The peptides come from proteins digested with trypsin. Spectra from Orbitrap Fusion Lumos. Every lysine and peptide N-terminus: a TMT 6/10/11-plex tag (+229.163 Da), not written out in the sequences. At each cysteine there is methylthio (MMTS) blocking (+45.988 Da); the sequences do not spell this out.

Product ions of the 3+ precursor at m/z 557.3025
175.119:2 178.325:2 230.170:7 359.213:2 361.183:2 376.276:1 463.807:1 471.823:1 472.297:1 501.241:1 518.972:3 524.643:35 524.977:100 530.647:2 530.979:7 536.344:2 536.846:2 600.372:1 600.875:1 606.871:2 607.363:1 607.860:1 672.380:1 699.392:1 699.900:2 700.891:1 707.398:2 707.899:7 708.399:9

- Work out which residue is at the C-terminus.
  R (arginine).

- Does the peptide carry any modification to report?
  Yes. Modification(s): phosphorylation on S8.

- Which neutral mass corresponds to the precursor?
  Applying (m/z − 1.00728) × 3 yields 1668.886 Da.

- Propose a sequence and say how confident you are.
  EILKEQES(ph)R
Confidence in the match: confident

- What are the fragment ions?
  [(175.119, "y1 +R"), (359.213, "b1 +E"), (472.297, "b2 +I"), (471.823, "b4++ +LK"), (536.344, "b5++ +E"), (600.372, "b6++ +Q"), (501.241, "y4-H3PO4"), (607.363, "y8-H3PO4++"), (524.643, "parent-H3PO4+++"), (230.170, "tag ion"), (536.846, "b5++ 13C"), (600.875, "b6++ 13C"), (607.860, "y8-H3PO4++ 13C")]

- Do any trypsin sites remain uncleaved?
  n = 1; after K4.

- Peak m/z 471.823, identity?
  Peak m/z 471.823 -> b4++: the first 4 residues (EILK), charge 2+.

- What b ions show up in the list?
  b1, b2, b4, b5 and b6.

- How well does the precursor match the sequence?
  By calculation the m/z is 557.3024, which means an error of +0.2 ppm.